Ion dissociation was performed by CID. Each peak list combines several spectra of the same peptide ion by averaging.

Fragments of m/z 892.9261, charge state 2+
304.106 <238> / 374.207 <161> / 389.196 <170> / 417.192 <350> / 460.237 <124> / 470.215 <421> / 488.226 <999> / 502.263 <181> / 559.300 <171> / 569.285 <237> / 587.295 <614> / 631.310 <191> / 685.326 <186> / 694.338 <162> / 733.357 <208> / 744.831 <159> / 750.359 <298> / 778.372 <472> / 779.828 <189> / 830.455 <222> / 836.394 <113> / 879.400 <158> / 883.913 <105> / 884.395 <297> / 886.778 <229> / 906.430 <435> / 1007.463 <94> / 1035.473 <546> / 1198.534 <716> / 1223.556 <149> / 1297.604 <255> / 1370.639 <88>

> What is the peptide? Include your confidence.
TSDLAVYEQFEQQAR - 99%

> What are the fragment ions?
304.106 b_3+, 374.207 y_3+, 389.196 a_4+, 417.192 b_4+, 460.237 a_5+, 470.215 b_5-H2O+, 488.226 b_5+, 502.263 y_4+, 559.300 a_6+, 569.285 b_6-H2O+, 587.295 b_6+, 631.310 y_5+, 750.359 b_7+, 778.372 y_6+, 879.400 b_8+, 883.913 prec-H2O++, 884.395 prec-NH3++, 906.430 y_7+, 1007.463 b_9+, 1035.473 y_8+, 1198.534 y_9+, 1297.604 y_10+

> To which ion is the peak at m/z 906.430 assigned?
The identity of the m/z 906.430 peak is y_7+: the last 7 residues (QFEQQAR), charge 1+.

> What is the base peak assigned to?
m/z 488.226 is labelled b_5+, which refers to the first 5 residues (TSDLA), charge 1+.

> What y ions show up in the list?
y3, y4, y5, y6, y7, y8, y9 and y10.

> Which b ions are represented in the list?
b3, b4, b5, b6, b7, b8 and b9.